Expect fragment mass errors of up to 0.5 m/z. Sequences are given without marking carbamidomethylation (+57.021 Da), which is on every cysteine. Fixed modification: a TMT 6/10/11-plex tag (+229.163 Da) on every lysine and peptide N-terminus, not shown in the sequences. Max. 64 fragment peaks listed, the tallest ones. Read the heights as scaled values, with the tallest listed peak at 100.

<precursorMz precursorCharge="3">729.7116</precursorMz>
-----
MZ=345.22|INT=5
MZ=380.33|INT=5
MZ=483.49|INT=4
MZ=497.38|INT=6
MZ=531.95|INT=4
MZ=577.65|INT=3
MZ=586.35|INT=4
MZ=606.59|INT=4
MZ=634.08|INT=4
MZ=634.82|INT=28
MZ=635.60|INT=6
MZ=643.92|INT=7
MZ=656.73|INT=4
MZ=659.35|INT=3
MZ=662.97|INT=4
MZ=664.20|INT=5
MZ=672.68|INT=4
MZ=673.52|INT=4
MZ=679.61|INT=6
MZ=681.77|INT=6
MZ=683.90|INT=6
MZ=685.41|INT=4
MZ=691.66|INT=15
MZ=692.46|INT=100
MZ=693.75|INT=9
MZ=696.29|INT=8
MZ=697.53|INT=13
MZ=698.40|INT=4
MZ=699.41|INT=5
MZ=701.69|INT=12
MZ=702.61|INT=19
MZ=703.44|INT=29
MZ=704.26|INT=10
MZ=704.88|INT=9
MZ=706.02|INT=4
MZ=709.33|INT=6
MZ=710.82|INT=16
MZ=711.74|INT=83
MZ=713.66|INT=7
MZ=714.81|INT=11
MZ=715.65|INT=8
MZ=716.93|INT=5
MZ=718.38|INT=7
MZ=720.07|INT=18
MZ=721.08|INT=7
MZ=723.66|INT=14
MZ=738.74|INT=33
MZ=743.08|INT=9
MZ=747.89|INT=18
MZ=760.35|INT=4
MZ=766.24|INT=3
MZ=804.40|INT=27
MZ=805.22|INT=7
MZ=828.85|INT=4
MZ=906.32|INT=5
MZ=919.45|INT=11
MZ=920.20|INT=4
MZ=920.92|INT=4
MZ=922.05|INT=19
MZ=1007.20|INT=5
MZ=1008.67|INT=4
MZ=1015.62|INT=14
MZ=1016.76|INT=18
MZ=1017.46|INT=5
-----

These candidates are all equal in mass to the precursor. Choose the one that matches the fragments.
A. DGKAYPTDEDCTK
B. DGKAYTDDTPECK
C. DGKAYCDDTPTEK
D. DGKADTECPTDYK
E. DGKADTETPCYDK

Option C.

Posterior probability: 99%
Annotation: b8++ 692.46; y4 703.44; b7++ 634.82; y5 804.40; y12++ 922.05; parent-H2O+++ 723.66; y6 919.45; y10++ 714.81; y4 13C 704.26; b9++ 743.08; y5 13C 805.22; b1 345.22; y4-H2O 685.41